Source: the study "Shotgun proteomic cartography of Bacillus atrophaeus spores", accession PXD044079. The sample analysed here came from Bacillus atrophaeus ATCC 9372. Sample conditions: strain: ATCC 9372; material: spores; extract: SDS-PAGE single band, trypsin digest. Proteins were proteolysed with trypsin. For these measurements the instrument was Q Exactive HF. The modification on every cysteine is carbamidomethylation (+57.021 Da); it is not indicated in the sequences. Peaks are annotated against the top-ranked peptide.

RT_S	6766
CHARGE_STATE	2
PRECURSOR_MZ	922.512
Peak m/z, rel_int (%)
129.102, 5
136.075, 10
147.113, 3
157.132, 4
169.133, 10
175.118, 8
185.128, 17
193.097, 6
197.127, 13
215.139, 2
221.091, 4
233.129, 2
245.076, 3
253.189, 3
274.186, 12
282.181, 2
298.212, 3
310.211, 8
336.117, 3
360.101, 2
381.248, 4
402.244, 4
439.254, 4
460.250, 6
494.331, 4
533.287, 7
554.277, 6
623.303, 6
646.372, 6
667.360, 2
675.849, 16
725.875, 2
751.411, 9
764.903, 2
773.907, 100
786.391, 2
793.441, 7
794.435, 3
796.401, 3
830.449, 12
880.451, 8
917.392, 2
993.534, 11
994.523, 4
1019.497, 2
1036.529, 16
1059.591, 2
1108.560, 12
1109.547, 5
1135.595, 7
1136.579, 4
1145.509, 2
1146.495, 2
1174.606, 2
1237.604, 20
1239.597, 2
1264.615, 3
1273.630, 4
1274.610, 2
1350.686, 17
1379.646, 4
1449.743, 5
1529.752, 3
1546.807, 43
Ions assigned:
136.075  Y immonium
157.132  a(2)
169.133  int(PV-CO)
175.118  y(1)
185.128  b(2)
197.127  int(PV)
245.076  int(ED)
274.186  y(2)
282.181  int(AIP)
298.212  b(3)
310.211  int(IPV)
381.248  int(AIPV)
439.254  int(PVIE)
460.250  y(4)
494.331  b(5)
554.277  int(PVIED)
667.360  int(PVIEDL)
675.849  y(11)++
751.411  y(6)
764.903  y(13)-H2O++
773.907  y(13)++
830.449  y(14)++
880.451  y(7)
993.534  y(8)
1108.560  y(9)
1237.604  y(10)
1350.686  y(11)
1449.743  y(12)
1546.807  y(13)
Matches:
- LAIPVIEDLEKYGEVR, probability 0.99
Modifications: none
Calculated monoisotopic mass: 1843.0091 Da
Matched intensity: 73%
Protein match: Membrane serine protease Do (BATR1942_18270, A0ABN3ZEK9)
Protein positions: 276-291
Apparently also in the isolation window: GYDEDEVNEFLMQVR [z=2] - b(2) 221.091, b(3) 336.117, y(3) 402.244, y(4) 533.287, y(5) 646.372, y(6) 793.441, y(8) 1036.529, y(9) 1135.595